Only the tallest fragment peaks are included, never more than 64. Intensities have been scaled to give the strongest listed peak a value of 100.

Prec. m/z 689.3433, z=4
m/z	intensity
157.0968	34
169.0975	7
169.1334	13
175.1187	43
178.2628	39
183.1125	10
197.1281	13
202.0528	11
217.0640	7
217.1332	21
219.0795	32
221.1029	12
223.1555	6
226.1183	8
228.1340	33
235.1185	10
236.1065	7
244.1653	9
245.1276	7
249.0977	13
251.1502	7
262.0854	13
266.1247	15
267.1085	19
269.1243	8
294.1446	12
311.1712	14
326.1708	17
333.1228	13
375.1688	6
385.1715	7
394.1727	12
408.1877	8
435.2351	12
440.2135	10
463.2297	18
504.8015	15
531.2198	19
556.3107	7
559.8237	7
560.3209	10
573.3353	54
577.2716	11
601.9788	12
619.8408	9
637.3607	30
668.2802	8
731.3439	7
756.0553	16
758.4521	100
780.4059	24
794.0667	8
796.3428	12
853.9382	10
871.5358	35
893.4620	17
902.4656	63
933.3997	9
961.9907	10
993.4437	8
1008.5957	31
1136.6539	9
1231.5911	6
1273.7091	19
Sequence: GVAM(+15.99)NPVEHPFGGGN(+0.98)HQHIGKPSTIR
Conf.: probable, 90%
Modifications: oxidation on M4 and deamidation on N15 | Elemental formula: C119H184N38O36S | Calculated monoisotopic mass: 2753.3456 Da | Mass error: -0.6 ppm | Share of listed intensity explained: 78% | Bond coverage: 14 of 25 | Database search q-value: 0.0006 | Protein: Large ribosomal subunit protein uL2 (RPL8, P62917) | Protein positions: 201-226 | Protein's organism: Homo sapiens | Observed mass: 2753.344 Da
Explained peaks: b(2) at 157.0968 | internal PV-CO at 169.1334 | y(1) at 175.1187 | internal PV at 197.1281 | internal PF-CO at 217.1332 | internal AM(+15.99) at 219.0795 | internal HI-CO at 223.1555 | b(3) at 228.1340 | internal HP at 235.1185 | internal PF at 245.1276 | internal EH-H2O at 249.0977 | internal HI at 251.1502 | internal M(+15.99)N at 262.0854 | internal HQ at 266.1247 | internal EH at 267.1085 | b(4)-CH4SO at 311.1712 | internal PVE at 326.1708 | internal AM(+15.99)N at 333.1228 | b(4) at 375.1688 | internal NPVE at 440.2135 | internal PVEH at 463.2297 | y(9)^2 at 504.8015 | internal PFGGGN(+0.98) at 531.2198 | y(5)-NH3 at 556.3107 | y(10)-H2O^2 at 559.8237 | y(10)-NH3^2 at 560.3209 | y(5) at 573.3353 | y(17)^3 at 601.9788 | y(11)^2 at 637.3607 | y(21)^3 at 756.0553 | y(7) at 758.4521 | y(15)^2 at 780.4059 | y(22)^3 at 794.0667 | y(16)^2 at 853.9382 | y(8) at 871.5358 | y(17)-H2O^2 at 893.4620 | y(17)^2 at 902.4656 | y(18)-H2O^2 at 961.9907 | y(9) at 1008.5957 | y(10) at 1136.6539 | y(11) at 1273.7091

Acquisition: The sample under study is from Homo sapiens. Recorded for this sample: strain: HEK293T expressing RUNX1-Clu-Myc; genotype: overexpression of RUNX1-Clu-Myc; treatment: MG132 then Lanatoside C; dose: MG132 5 µM; time: MG132 1 h, then Lanatoside C 6 h. Proteins were digested with trypsin. Spectra were acquired by HCD fragmentation; the instrument was Orbitrap Fusion Lumos.